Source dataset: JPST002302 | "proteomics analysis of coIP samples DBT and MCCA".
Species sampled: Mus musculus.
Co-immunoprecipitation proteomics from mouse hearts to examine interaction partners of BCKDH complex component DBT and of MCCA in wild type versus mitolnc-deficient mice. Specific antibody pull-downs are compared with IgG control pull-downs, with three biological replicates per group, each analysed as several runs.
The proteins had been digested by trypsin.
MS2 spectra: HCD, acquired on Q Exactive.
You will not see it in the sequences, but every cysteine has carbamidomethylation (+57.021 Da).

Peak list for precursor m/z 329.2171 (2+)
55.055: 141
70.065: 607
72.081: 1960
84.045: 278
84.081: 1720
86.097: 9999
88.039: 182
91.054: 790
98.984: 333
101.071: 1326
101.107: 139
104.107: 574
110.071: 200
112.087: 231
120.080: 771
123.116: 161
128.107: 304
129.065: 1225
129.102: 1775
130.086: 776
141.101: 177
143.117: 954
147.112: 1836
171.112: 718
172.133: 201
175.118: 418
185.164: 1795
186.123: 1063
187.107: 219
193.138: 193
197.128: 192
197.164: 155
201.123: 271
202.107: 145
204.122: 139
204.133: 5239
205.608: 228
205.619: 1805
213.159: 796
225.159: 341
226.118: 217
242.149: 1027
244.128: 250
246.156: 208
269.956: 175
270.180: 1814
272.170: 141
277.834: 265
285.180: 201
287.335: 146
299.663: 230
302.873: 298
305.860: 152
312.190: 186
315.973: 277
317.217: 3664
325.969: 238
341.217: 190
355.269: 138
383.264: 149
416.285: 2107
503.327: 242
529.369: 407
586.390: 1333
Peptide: AGLVIGK
ID confidence: 99%
Monoisotopic mass: 656.4221 Da
Backbone bonds with an ion: 6 of 6
Measured neutral mass: 656.420 Da
Residues whose order the peaks leave open: none
Peak labels: 72.081: imm. V; 84.081: imm. K-NH3; 86.097: imm. L/I; 101.071: a2; 101.107: imm. K; 129.065: b2; 129.102: y1-H2O; 130.086: y1-NH3; 143.117: internal GL-CO; 147.112: y1; 171.112: internal GL; 185.164: internal LV-CO; 186.123: y2-H2O; 187.107: y2-NH3; 204.133: y2; 213.159: internal LV; 242.149: b3; 270.180: internal GLV; 317.217: y3; 341.217: b4; 383.264: internal GLVI; 416.285: y4; 529.369: y5; 586.390: y6